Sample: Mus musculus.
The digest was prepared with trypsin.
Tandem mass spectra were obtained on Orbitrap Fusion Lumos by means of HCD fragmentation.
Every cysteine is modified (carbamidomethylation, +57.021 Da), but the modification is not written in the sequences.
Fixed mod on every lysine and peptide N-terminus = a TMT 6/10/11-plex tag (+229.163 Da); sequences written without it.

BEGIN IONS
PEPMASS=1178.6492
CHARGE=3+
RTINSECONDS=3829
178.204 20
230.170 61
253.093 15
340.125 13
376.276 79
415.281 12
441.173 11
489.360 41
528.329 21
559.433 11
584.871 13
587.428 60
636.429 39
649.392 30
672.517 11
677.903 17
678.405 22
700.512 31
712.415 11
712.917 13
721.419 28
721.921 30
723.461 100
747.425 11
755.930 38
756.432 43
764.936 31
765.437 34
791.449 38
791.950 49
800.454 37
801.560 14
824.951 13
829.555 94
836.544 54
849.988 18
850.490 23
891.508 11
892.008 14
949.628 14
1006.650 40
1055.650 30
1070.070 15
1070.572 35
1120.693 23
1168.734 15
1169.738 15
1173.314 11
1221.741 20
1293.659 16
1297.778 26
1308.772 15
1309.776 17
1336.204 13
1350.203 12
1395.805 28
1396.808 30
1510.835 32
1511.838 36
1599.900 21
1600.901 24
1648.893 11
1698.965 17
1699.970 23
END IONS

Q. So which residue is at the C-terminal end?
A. K, that is, lysine.

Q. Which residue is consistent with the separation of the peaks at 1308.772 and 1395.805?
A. Peak-to-peak difference 87.033; matches serine (S), residue mass 87.032.

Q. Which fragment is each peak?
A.
- 376.276: y1
- 489.360: y2
- 636.429: y3
- 723.461: y4
- 836.544: y5
- 949.628: y6
- 1006.650: y7
- 1120.693: y8
- 1221.741: y9
- 1308.772: y10
- 1395.805: y11
- 1510.835: y12
- 587.428: b1
- 700.512: b2
- 829.555: b3
- 415.281: b3^2
- 1055.650: b5
- 528.329: b5^2
- 1168.734: b6
- 584.871: b6^2
- 1297.778: b7
- 649.392: b7^2
- 677.903: b8^2
- 721.419: b9^2
- 764.936: b10^2
- 1599.900: b11
- 800.454: b11^2
- 1698.965: b12
- 849.988: b12^2
- 1070.070: b16^2
- 712.415: b9-H2O^2
- 1511.838: b10-NH3
- 791.449: b11-H2O^2
- 891.508: b13-H2O^2
- 559.433: a1
- 672.517: a2
- 801.560: a3
- 253.093: internal HD
- 340.125: internal SHD
- 441.173: internal TSHD
- 230.170: whole tag
- 678.405: b8^2 iso1
- 712.917: b9-H2O^2 iso1
- 721.921: b9^2 iso1
- 765.437: b10^2 iso1
- 791.950: b11-H2O^2 iso1
- 850.490: b12^2 iso1
- 892.008: b13-H2O^2 iso1
- 1070.572: b16^2 iso1
- 1169.738: b6 iso1
- 1309.776: y10 iso1
- 1396.808: y11 iso1
- 1600.901: b11 iso1
- 1699.970: b12 iso1

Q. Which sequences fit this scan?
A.
1) KIEPELEGSSAVTSHDSSTNGLISFIK (0.99)

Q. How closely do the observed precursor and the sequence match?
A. Using the theoretical m/z of 1178.6484, one obtains an error of +0.7 ppm.